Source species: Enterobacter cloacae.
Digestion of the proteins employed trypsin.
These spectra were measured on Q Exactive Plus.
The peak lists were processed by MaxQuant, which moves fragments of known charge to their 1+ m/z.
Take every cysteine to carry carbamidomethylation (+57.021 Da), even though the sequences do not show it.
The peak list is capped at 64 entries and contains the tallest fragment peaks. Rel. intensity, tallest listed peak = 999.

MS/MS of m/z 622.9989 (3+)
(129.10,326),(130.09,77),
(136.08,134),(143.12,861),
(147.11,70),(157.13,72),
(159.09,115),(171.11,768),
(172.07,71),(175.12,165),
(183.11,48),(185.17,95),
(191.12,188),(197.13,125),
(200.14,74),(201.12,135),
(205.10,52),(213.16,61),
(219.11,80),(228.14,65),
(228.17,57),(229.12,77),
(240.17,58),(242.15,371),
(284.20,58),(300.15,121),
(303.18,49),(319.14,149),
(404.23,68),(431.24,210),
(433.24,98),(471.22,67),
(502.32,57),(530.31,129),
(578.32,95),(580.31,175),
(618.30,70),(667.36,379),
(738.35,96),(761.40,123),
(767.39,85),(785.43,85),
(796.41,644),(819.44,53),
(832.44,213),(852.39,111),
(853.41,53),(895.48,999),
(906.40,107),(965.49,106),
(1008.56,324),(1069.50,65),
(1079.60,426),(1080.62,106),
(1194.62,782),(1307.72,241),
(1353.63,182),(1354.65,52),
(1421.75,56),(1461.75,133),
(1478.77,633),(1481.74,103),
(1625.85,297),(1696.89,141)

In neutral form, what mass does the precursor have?
1865.975 Da. Working: subtract the proton mass 1.00728 from the m/z, then multiply by 3.

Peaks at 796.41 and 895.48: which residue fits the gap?
Observed 99.07, residue mass 99.07, matched to valine (V).

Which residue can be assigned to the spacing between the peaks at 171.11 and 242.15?
Taking the difference yields 71.04, in agreement with alanine (A), residue mass 71.04.

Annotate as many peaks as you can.
y(1) +R (175.12) | y(2) +Q (303.18) | y(3) +Q (431.24) | y(4) +V (530.31) | y(5) +H (667.36) | y(6) +E (796.41) | y(7) +V (895.48) | y(8) +I (1008.56) | y(9) +A (1079.60) | y(10) +D (1194.62) | y(11) +I (1307.72) | y(12) +N (1421.75) | y(13) +G (1478.77) | y(14) +F (1625.85) | y(15) +A (1696.89) | b(2) +GL (171.11) | b(3) +A (242.15) | y(13)-NH3 (1461.75) | a(2) (143.12) | GN internal (172.07) | IV-CO internal (185.17) | AF-CO internal (191.12) | NI-CO internal (200.14) | ID-CO internal (201.12) | FG internal (205.10) | IV internal (213.16) | AF internal (219.11) | NI internal (228.14) | ID internal (229.12) | AIV internal (284.20) | IDA internal (300.15) | FGN internal (319.14) | y(9) isotope (1080.62)

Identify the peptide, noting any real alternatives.
GLAFGNIDAIVEHVQQR
Conf.: high

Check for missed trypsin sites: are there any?
No site was missed.